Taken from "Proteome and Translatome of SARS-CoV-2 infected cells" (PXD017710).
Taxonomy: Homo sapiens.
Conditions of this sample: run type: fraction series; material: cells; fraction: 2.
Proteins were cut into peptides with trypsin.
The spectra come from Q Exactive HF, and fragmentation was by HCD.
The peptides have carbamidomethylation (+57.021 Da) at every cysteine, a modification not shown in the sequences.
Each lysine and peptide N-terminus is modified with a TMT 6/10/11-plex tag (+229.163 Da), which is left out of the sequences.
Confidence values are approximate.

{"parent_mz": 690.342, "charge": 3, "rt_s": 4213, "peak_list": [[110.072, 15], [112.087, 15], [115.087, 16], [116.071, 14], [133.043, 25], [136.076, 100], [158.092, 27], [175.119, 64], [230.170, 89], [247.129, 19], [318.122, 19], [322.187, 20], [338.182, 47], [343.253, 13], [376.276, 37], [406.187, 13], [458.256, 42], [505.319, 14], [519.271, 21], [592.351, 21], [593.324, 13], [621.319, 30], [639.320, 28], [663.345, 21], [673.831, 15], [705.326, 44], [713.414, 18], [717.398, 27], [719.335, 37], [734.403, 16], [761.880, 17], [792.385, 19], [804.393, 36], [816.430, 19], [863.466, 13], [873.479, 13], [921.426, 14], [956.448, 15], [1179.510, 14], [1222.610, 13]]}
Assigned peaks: 175.119 -> y1+; 406.187 -> y3+; 519.271 -> y4+; 792.385 -> y6+; 921.426 -> y7+; 1179.510 -> y9+; 458.256 -> b2+; 621.319 -> b3+; 734.403 -> b4+; 639.320 -> b8++; 719.335 -> b9++; 158.092 -> y1-NH3+; 318.122 -> y2-NH3+; 873.479 -> b5-NH3+; 593.324 -> a3+; 112.087 -> Imm-R-NH3; 133.043 -> Imm-C(cam); 136.076 -> Imm-Y; 230.170 -> tag ion
Peptide candidates: {"NNYLREEECILACR": "99%"}
PTMs: only the fixed ones
Calculated mass: 2068.0033 Da
Intensity explained: 57%
Bond coverage: 10 of 13
Species: Homo sapiens
Order not shown by the fragments: N1-N2, A12-C13